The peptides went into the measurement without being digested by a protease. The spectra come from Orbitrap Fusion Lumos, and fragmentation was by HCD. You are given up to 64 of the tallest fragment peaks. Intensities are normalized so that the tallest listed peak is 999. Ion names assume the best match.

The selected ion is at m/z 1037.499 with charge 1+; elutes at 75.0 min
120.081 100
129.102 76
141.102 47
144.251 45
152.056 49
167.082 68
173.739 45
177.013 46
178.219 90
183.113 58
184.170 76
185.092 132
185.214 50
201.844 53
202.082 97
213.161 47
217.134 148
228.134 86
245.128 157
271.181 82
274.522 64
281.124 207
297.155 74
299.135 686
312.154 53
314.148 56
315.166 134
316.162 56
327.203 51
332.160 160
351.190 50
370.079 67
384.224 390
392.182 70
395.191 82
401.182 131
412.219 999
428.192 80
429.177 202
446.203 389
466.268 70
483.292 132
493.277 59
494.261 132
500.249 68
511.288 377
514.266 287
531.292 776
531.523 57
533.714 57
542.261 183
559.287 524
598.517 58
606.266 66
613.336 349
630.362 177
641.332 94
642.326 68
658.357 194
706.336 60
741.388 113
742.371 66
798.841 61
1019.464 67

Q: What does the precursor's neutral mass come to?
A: The m/z less the proton mass (1.00728), all multiplied by 1, is 1036.492 Da.

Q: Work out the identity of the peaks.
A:
m/z 706.336: y(6)
m/z 245.128: b(2) +FP
m/z 332.160: b(3) +S
m/z 446.203: b(4) +N
m/z 559.287: b(5) +L
m/z 658.357: b(6) +V
m/z 428.192: b(4)-H2O
m/z 429.177: b(4)-NH3
m/z 542.261: b(5)-NH3
m/z 641.332: b(6)-NH3
m/z 741.388: b(7)-H2O
m/z 742.371: b(7)-NH3
m/z 217.134: a(2)
m/z 531.292: a(5)
m/z 630.362: a(6)
m/z 281.124: int(PSN-H2O)
m/z 297.155: int(SNL-H2O)
m/z 299.135: int(PSN)
m/z 315.166: int(SNL)
m/z 327.203: int(NLV)
m/z 412.219: int(PSNL)
m/z 511.288: int(PSNLV)
m/z 120.081: immonium F

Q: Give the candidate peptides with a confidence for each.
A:
- FPSNLVTEM: very high, 99%

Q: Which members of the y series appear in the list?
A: y6.

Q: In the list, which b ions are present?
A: b2, b3, b4, b5 and b6.

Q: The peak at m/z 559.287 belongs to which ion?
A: It is b(5) at m/z 559.287: the first 5 residues (FPSNL), charge 1+.